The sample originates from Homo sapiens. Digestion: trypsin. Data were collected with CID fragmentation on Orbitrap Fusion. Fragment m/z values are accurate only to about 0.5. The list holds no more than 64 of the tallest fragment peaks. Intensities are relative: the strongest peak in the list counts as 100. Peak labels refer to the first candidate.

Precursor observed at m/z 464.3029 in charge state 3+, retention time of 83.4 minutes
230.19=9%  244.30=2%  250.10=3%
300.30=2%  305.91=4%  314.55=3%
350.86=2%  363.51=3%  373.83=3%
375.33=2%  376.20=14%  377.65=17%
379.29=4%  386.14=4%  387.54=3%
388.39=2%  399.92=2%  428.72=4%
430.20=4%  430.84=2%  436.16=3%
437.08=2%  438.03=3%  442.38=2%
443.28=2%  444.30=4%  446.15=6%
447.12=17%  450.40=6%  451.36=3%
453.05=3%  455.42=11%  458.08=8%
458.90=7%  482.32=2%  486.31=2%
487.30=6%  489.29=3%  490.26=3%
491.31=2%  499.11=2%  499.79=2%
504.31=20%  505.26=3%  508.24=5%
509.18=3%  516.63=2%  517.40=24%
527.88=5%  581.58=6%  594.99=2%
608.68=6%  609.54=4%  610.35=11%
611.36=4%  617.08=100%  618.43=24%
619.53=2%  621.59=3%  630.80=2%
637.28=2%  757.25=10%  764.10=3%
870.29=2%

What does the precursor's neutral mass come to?
Applying (m/z − 1.00728) × 3 yields 1389.887 Da.

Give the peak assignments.
y3 at 617.08, y2 at 504.31, y5^2 at 447.12, y1 at 376.20, b3-NH3 at 610.35, b5^2 at 444.30, b3-NH3 isotope at 611.36, y2 isotope at 505.26

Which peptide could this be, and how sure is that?
(tmt)-LRQFLQK(tmt)
How sure: very strong

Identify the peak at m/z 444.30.
The peak at m/z 444.30 is assigned to b5^2, which represents the first 5 residues (LRQFL), charge 2+.

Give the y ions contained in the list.
y1, y2, y3 and y5.

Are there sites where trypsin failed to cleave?
1 (after R2).